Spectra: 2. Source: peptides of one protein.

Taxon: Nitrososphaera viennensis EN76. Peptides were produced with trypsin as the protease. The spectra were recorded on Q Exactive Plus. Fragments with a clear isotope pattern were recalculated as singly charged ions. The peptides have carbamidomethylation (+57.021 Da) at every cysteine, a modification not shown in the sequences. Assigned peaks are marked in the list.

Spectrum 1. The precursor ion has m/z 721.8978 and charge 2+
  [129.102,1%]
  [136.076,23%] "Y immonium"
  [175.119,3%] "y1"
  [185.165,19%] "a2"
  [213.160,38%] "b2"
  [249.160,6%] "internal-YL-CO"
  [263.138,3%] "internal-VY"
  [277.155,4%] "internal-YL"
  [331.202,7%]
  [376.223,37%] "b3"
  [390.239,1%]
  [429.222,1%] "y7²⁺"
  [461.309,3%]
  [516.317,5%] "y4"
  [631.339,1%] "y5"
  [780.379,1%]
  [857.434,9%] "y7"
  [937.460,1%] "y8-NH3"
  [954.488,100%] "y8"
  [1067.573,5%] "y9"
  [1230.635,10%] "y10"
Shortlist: {"IVYLPPEDVLER": "99%"}

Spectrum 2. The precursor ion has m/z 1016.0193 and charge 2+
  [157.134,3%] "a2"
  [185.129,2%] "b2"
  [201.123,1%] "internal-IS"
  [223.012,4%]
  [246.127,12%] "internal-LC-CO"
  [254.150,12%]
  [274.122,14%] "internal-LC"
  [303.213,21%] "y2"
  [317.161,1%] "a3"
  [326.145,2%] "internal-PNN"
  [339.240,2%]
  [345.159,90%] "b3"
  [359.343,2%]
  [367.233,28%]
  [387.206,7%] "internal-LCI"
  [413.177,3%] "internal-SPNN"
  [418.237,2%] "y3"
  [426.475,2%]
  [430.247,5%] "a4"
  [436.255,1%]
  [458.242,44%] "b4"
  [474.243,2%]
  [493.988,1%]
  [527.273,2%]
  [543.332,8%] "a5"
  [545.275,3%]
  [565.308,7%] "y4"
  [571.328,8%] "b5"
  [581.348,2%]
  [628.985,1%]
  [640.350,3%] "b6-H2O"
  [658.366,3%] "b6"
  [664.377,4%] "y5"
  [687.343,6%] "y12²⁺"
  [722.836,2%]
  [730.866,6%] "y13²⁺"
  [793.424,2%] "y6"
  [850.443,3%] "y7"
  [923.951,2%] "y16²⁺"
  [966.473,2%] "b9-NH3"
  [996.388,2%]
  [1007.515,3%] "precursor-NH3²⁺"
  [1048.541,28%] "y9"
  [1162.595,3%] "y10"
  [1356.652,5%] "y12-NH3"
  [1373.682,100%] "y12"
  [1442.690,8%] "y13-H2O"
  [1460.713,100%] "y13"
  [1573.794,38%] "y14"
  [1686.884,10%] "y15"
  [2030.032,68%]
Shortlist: {"ALCIISPNNPTGEVFDRK": "99%"}

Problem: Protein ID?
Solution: Aminotransferase (NVIE_027470, A0A060HKI3).

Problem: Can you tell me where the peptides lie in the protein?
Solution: ALCIISPNNPTGEVFDRK (165-182), IVYLPPEDVLER (369-380).

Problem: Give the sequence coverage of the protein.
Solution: The protein has 391 residues and they cover 30 of them (8%).